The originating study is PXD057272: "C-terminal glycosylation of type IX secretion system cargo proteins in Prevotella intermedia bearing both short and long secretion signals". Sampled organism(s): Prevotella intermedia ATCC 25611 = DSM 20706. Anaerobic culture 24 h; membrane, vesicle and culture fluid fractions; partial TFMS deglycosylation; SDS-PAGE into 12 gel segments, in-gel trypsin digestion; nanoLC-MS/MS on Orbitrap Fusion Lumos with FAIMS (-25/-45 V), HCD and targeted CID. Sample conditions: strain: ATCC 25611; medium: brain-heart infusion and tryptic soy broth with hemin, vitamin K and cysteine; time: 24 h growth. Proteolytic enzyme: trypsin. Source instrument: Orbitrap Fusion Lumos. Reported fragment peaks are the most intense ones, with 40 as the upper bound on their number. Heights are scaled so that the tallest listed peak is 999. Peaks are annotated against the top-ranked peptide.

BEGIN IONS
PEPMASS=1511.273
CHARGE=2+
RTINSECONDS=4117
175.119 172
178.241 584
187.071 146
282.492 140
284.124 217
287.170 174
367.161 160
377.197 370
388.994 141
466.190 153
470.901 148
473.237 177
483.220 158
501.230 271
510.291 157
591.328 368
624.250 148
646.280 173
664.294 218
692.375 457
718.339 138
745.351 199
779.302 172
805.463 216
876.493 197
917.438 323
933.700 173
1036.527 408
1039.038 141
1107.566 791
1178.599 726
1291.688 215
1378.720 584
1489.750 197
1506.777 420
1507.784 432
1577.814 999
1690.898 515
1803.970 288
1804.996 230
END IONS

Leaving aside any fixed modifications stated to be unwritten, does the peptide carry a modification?
Reportable modification: yes; carbamidomethylation on C22.

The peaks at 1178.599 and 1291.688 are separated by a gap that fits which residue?
Difference 113.089, in line with leucine or isoleucine (L/I) (residue mass 113.084).

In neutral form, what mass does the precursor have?
The calculation (m/z − 1.00728) × 2 returns 3020.531 Da.

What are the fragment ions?
y1 175.119, int. GE 187.071, int. PAD 284.124, y3 377.197, int. PADIL 510.291, y5 591.328, y6 692.375, b8-18 745.351, y7 805.463, y8 876.493, b10-18 917.438, y9 1036.527, y10 1107.566, y11 1178.599, y12 1291.688, y13 1378.720, y14-17 1489.750, y14 1506.777, y14 isotope 1507.784, y15 1577.814, y16 1690.898, y17 1803.970

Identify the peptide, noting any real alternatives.
VSGGLGEYATPADILAQSLAAC(cam)ALTTIAMR 99%

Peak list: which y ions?
y1, y3, y5, y6, y7, y8, y9, y10, y11, y12, y13, y14, y15, y16 and y17.